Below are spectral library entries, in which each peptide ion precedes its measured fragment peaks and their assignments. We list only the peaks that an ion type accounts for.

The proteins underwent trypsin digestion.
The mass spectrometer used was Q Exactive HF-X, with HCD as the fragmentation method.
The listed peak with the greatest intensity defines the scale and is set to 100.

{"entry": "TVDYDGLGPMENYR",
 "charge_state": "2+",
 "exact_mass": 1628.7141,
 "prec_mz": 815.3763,
 "mzs": [136.077, 173.131, 175.121, 201.126, 215.106, 228.137, 251.106, 279.101, 298.142, 316.154, 336.123, 338.186, 394.129, 451.153, 452.230, 581.274, 594.245, 633.259, 746.344, 806.365, 809.371, 849.360, 866.392, 979.475, 1036.501, 1151.528, 1314.596, 1429.624],
 "intensities": [10, 85, 9, 37, 3, 11, 12, 10, 4, 37, 4, 5, 9, 7, 10, 7, 3, 6, 3, 3, 39, 4, 100, 13, 44, 30, 13, 24],
 "annotation": ["immonium Y", "a2", "y1", "b2", "internal VD", "internal GLG", "internal DY-CO", "internal DY", "b3-H2O", "b3", "internal YDG", "y2", "internal DYD", "internal DYDG", "y3", "y4", "b5", "b6-H2O", "b7-H2O", "p-H2O++", "y6", "y7-NH3", "y7", "y8", "y9", "y10", "y11", "y12"]}
Chance of being right: 99%

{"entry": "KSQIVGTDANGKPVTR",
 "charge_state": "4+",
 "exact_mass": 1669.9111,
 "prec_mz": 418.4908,
 "mzs": [101.072, 175.122, 199.110, 329.189, 344.199, 421.750, 440.258, 457.281, 472.295, 479.266, 529.785, 549.793, 558.300, 598.826, 657.417, 771.461],
 "intensities": [15, 23, 34, 25, 31, 20, 13, 77, 100, 29, 14, 19, 76, 13, 26, 24],
 "annotation": ["immonium Q", "y1", "b2-NH3", "internal SQI", "b3", "y8++", "b4-NH3", "b4", "y4", "y9++", "y10++", "y11-NH3++", "y11++", "y12-H2O++", "y6", "y7"]}
Chance of being right: 99%

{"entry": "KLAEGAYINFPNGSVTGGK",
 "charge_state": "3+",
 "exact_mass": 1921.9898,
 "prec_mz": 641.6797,
 "mzs": [120.083, 129.104, 136.078, 147.115, 159.079, 173.095, 200.142, 201.127, 204.137, 212.106, 228.138, 261.159, 269.129, 329.149, 362.208, 391.205, 399.715, 400.206, 408.720, 461.278, 482.254, 538.272, 548.311, 554.305, 556.280, 570.333, 605.333, 715.385, 719.377, 733.397, 798.417, 799.410, 816.432, 846.482, 943.505, 960.528, 963.501, 1060.528, 1077.547, 1090.576, 1107.599],
 "intensities": [85, 11, 27, 3, 2, 3, 2, 2, 2, 6, 8, 7, 2, 2, 16, 3, 3, 10, 51, 5, 11, 3, 3, 6, 2, 14, 20, 2, 26, 43, 5, 8, 100, 18, 7, 38, 9, 2, 7, 2, 10],
 "annotation": ["immonium F", "y1-H2O", "immonium Y", "y1", "internal TG", "y4-NH3++", "internal IN-CO", "internal VT", "y2", "internal PN", "internal IN", "y3", "internal PNG", "internal AEGA", "y4", "internal YIN", "y9-H2O++", "y9-NH3++", "y9++", "y5", "y10++", "internal YINF", "y6", "b10++", "internal PNGSVT", "b6", "y7", "b7-H2O", "y8", "b7", "y9-H2O", "y9-NH3", "y9", "b8", "b9-NH3", "b9", "y10", "y11-NH3", "y11", "b10-NH3", "b10"]}
Chance of being right: 99%

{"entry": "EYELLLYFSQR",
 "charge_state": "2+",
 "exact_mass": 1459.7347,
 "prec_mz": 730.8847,
 "mzs": [102.056, 120.082, 265.121, 275.106, 293.117, 390.214, 404.150, 422.161, 517.236, 535.245, 537.284, 700.349, 813.435, 1039.608, 1168.652],
 "intensities": [3, 100, 7, 6, 5, 4, 6, 6, 4, 2, 7, 14, 16, 5, 4],
 "annotation": ["a1", "immonium F", "a2", "b2-H2O", "b2", "y3", "b3-H2O", "b3", "b4-H2O", "b4", "y4", "y5", "y6", "y8", "y9"]}
Chance of being right: 99%